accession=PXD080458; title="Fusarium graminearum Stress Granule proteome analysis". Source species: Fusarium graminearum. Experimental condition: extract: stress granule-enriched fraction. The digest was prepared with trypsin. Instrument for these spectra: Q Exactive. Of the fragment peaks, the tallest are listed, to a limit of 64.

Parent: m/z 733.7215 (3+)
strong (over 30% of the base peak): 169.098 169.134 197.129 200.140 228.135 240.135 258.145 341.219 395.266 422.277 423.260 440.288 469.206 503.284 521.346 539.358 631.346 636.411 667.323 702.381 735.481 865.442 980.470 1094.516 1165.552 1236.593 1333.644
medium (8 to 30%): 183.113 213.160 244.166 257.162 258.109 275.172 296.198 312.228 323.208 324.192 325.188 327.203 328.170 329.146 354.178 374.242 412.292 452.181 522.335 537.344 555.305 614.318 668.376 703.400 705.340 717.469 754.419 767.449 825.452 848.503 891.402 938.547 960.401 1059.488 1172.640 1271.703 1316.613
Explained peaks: y2 +QK (275.172), y3 +V (374.242), y4 +E (503.284), y5 +Q (631.346), y6 +A (702.381), y7 +Y (865.442), y8 +D (980.470), y9 +N (1094.516), y10 +A (1165.552), y11 +A (1236.593), y12 +P (1333.644), y12^2 (667.323), b2 +QV (228.135), b3 +L (341.219), b4 +V (440.288), b5 +V (539.358), b6 +P (636.411), b7 +V (735.481), y2-H2O (257.162), y2-NH3 (258.145), y5-NH3 (614.318), y12-NH3 (1316.613), b3-H2O (323.208), b3-NH3 (324.192), b4-H2O (422.277), b4-NH3 (423.260), b5-H2O (521.346), b5-NH3 (522.335), b7-H2O (717.469), b8-H2O (848.503), a2 (200.140), a4 (412.292), internal-PA (169.098), internal-VP-CO (169.134), internal-VP (197.129), internal-VL (213.160), internal-PAA (240.135), internal-QE (258.109), internal-VVP (296.198), internal-VLV (312.228), internal-PVM (328.170), internal-AQE (329.146), internal-PAAN (354.178), internal-VVPV (395.266), internal-PAAND (469.206)
Likeliest peptide: QVLVVPVMPAANDYAQEVQK (0.99)
Intensity explained: 83%
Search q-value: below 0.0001